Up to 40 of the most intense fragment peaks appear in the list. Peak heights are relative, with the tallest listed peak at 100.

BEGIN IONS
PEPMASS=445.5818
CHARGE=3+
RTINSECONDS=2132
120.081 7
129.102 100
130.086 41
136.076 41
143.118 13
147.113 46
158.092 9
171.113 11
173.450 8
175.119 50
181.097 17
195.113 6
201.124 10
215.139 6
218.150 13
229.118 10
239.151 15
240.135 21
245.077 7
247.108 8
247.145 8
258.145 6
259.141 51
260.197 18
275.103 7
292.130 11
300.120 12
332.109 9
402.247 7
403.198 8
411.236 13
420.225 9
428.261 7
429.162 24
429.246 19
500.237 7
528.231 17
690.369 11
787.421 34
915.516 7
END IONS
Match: KYQKPSDEVLK
Chance of being right: 0.98
Formula: C60H99N15O19
Calculated mass: 1333.7242 Da
Precursor error: -0.4 ppm
Backbone bonds with an ion: 5 of 10
Order not fixed by the main ion series: K1-Q3, S6-V9
Fragment assignments:
  129.102 y1-H2O
  130.086 y1-NH3
  136.076 imm(Y)
  147.113 y1
  260.197 y2
  300.120 int PSD
  332.109 int SDE
  403.198 b3-NH3
  420.225 b3
  429.162 int PSDE
  528.231 int PSDEV
  690.369 y6
  787.421 y7
  915.516 y8

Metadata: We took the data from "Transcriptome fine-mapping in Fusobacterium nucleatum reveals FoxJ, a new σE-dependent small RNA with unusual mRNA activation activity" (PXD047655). The sample comes from Fusobacterium nucleatum subsp. nucleatum ATCC 23726. Sample details: strain: ATCC 23726; material: cells; genome: NZ_CP028109.1. Peptides were produced with trypsin as the protease. Spectra from Orbitrap Fusion, fragmentation method HCD.